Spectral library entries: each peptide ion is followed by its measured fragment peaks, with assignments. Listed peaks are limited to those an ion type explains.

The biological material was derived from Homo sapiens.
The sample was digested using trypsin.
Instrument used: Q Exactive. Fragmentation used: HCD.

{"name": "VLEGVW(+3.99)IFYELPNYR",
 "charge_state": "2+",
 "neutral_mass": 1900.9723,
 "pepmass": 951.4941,
 "mz_values": [129.102,136.076,157.097,159.092,169.061,175.119,185.165,187.071,211.144,213.161,215.140,243.134,268.131,286.140,300.156,338.182,342.204,347.172,371.229,399.223,470.298,476.216,498.292,532.254,549.278,662.362,688.367,791.406,954.468,1101.538,1214.630,1404.699,1560.778,1689.824],
 "intensity_values": [23.5,18.9,4.2,26.9,3.3,20.9,32.1,5.5,2.9,33.2,5.4,12.3,5.5,17.7,12.0,5.5,3.8,5.7,12.5,31.8,15.9,5.2,5.2,19.0,49.6,30.6,5.2,22.8,38.7,100.0,42.2,68.1,16.2,11.9],
 "annotation": ["int. GV-CO","Imm-Y","int. GV","Imm-W","int. EG-H2O","y1","a2","int. EG","int. LP","b2","int. LE-CO","int. LE","int. EGV-H2O","int. EGV","int. LEG","y2","b3","int. GVW(+3.99)","a4","b4","a5","int. EGVW(+3.99)","b5","y4-NH3","y4","y5","b6","y6","y7","y8","y9","y10","y12","y13"]}
Confidence: 90%

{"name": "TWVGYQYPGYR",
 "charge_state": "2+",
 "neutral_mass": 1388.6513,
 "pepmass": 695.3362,
 "mz_values": [136.076,155.082,158.094,159.092,175.119,193.097,221.092,258.163,260.140,264.134,270.121,286.155,288.134,292.130,318.147,320.163,321.156,338.183,349.151,378.180,387.204,395.205,426.209,444.226,448.219,475.231,492.257,512.214,589.278,638.291,655.320,766.354,783.380,946.443,986.442,1003.464,1085.513,1102.532],
 "intensity_values": [22.9,1.4,2.2,28.1,16.8,6.9,3.4,4.6,88.9,2.0,3.6,2.1,88.1,6.0,2.8,2.1,1.8,1.7,5.3,1.9,3.5,3.1,1.6,2.3,2.0,18.1,31.9,1.7,1.3,4.5,22.1,5.6,19.4,16.8,2.6,100.0,1.8,82.6],
 "annotation": ["Imm-Y","int. PG","y1-NH3","Imm-W","y1","int. GY-CO","int. GY","int. WV-CO","a2","int. YQ-CO","b2-H2O","int. WV","b2","int. YQ","int. YPG","int. VGY","y2-NH3","y2","int. GYQ","y3-NH3","b3","y3","b4-H2O","b4","int. VGYQ","y4-NH3","y4","int. GYQY","b5-H2O","y5-NH3","y5","y6-NH3","y6","y7","y8-NH3","y8","y9-NH3","y9"]}
Confidence: 99%